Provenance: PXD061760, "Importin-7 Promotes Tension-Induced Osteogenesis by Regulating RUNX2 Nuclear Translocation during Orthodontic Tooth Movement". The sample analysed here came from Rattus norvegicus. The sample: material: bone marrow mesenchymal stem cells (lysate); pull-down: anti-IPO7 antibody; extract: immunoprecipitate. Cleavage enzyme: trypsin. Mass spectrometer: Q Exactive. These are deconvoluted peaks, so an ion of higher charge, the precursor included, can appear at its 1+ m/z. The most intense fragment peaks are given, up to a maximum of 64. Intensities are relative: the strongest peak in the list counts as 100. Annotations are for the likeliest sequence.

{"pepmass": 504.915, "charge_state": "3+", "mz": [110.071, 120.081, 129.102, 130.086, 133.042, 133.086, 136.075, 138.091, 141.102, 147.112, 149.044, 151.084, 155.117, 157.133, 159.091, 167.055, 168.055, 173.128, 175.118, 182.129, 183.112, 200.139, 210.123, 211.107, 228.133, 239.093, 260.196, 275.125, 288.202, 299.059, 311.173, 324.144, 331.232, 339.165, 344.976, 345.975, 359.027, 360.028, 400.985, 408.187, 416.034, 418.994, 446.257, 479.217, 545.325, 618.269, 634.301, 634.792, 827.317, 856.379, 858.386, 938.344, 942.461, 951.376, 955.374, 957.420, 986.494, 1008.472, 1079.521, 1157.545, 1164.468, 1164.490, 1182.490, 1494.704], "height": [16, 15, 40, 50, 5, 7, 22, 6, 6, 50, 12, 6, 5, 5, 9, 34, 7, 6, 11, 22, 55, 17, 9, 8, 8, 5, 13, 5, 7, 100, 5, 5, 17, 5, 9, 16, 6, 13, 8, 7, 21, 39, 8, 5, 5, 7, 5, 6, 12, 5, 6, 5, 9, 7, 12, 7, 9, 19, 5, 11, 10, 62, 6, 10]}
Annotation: {"b10-H2O": 1164.490, "y1": 147.112, "y1-NH3": 130.086, "y1-H2O": 129.102, "y3": 331.232, "a2": 200.139, "y2": 260.196, "y10": 1157.545, "b2-H2O": 210.123, "y4": 446.257, "b2-NH3": 211.107, "b2": 228.133, "y8": 957.420, "b8-NH3": 951.376, "b10": 1182.490, "y11-NH3²⁺": 634.792, "y5": 545.325, "b3-NH3": 339.165, "immonium C(cam)": 133.042, "y11-H2O²⁺": 634.301, "y8²⁺": 479.217, "y7": 856.379}
Sequences that fit:
#1 QVQSLTC(cam)EVDALK plus a sodium ion in place of a proton (+21.982 Da), site not determined [fairly confident]
Protein: Vimentin (Vim, P31000)
Taxon: Rattus norvegicus
Measured neutral mass: 1511.723 Da